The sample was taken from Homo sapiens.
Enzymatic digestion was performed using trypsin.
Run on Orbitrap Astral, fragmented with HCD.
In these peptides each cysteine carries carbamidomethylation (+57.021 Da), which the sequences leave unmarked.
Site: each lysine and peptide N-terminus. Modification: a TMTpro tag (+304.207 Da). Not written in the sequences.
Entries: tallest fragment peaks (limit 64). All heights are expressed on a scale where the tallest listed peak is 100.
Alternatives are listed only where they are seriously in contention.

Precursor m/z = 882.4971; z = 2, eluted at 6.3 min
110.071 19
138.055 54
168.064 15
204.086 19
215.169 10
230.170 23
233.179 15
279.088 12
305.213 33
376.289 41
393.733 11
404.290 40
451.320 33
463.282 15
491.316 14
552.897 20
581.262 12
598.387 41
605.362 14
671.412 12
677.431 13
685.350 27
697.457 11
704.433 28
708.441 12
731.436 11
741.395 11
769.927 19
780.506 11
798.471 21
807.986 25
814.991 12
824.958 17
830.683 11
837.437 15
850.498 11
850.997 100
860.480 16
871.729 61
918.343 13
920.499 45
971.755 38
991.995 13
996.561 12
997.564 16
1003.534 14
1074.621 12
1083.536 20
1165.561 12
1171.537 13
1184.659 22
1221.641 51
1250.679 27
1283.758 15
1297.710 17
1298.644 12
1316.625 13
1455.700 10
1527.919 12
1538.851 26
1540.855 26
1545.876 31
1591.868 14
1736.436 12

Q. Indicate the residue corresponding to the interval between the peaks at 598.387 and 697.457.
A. Spacing 99.070 -> valine (V), residue mass 99.068.

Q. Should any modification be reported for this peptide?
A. Yes. On the peptide: oxidation on M8.

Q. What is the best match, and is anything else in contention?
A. VSGGVSEM(ox)VFK
Confidence in the match: 0.99
Not ruled out: none found

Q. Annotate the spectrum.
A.
* 305.213 = whole tag
* 376.289 = a1
* 404.290 = b1
* 451.320 = y1
* 491.316 = b2
* 598.387 = y2
* 605.362 = b4
* 697.457 = y3
* 704.433 = b5
* 850.498 = precursor-CH4SO 2+
* 920.499 = b7
* 1003.534 = b8-CH4SO

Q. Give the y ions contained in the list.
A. y1, y2 and y3.

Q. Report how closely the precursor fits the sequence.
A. We calculate m/z 882.4965, so the error is +0.7 ppm.

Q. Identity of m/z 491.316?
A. Ion: b2. m/z: 491.316. Corresponds to the first 2 residues (VS), charge 1+.

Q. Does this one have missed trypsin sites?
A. Missed cleavages: none.